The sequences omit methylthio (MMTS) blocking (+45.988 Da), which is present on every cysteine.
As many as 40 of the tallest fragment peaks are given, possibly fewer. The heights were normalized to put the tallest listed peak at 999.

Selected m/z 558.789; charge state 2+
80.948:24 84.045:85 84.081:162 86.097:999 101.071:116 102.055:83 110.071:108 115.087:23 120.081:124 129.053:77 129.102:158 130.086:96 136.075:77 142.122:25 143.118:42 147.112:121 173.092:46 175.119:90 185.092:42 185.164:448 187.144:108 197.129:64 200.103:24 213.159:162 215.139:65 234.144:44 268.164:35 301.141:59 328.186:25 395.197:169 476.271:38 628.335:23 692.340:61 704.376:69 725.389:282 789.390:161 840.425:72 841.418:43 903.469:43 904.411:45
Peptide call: LVDPQEM[Oxidation]LR - high, 99%
PTMs: oxidation on M7
Molecular formula: C47H81N13O16S
Explained intensity: 61%
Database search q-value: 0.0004
Protein: NADPH:adrenodoxin oxidoreductase, mitochondrial (FDXR, P22570)
Measured neutral mass: 1115.563 Da
Fragment ions:
  84.045 immonium E-H2O
  86.097 immonium L/I
  101.071 immonium Q
  102.055 immonium E
  175.119 y1+
  185.164 a2+
  213.159 b2+
  328.186 b3+
  395.197 y6++
  628.335 y5-CH4SO+
  692.340 y5+
  725.389 y6-CH4SO+
  789.390 y6+
  904.411 y7+

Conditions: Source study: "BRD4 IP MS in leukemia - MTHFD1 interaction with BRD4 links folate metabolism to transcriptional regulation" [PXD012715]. This one is from Homo sapiens. Sample details: material: nuclear extract of leukemia cells; extract: BRD4 immunopurification, on-bead digest. The peptides come from proteins digested with trypsin. Note that the data were acquired on Q Exactive with HCD fragmentation.